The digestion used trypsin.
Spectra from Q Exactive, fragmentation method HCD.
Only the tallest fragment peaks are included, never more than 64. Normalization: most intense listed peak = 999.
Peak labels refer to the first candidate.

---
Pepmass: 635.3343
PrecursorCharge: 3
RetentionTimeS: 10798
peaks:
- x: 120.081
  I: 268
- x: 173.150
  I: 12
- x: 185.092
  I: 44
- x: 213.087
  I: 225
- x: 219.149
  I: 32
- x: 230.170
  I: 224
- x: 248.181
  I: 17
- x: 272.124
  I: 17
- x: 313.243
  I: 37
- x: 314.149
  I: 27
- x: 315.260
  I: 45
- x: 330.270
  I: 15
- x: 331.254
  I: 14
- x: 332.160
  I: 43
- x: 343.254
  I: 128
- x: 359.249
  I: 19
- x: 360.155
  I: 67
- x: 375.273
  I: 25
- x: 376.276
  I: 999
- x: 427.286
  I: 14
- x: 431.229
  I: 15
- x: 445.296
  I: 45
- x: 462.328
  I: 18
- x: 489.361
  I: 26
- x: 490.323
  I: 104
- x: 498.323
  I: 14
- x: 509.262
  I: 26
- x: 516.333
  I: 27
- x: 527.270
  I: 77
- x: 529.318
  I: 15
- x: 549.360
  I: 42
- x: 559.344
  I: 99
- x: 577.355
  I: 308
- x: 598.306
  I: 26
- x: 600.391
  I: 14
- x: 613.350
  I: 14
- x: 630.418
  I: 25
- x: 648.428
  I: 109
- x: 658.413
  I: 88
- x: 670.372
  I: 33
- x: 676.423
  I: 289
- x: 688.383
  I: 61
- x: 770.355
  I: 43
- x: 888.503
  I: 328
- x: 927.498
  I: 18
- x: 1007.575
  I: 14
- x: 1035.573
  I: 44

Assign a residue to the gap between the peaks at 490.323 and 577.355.
That is a gap of 87.032, so it matches serine (S) (residue mass 87.032).

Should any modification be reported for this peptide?
Yes, report a TMT 6/10/11-plex tag on the N-terminus, trioxidation on C12 and a TMT 6/10/11-plex tag on K13.

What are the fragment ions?
376.276: y(1), 888.503: b(6), 577.355: b(3), 676.423: b(4), 120.081: imm F, 213.087: int(PD), 230.170: whole tag, 343.254: b(1), 648.428: a(4), 490.323: b(2), 559.344: b(3)-H2O, 658.413: b(4)-H2O, 527.270: y(2), 360.155: int(PDF), 315.260: a(1), 185.092: int(PD-CO), 1035.573: b(7), 770.355: y(5), 549.360: a(3), 598.306: y(3), 509.262: y(2)-H2O, 359.249: y(1)-NH3, 462.328: a(2), 272.124: int(VGD), 431.229: int(FSVP), 1007.575: a(7)

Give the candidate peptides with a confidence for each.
{"(tmt)-LFSVPDFVGDAC(triox)K(tmt)": "90%"}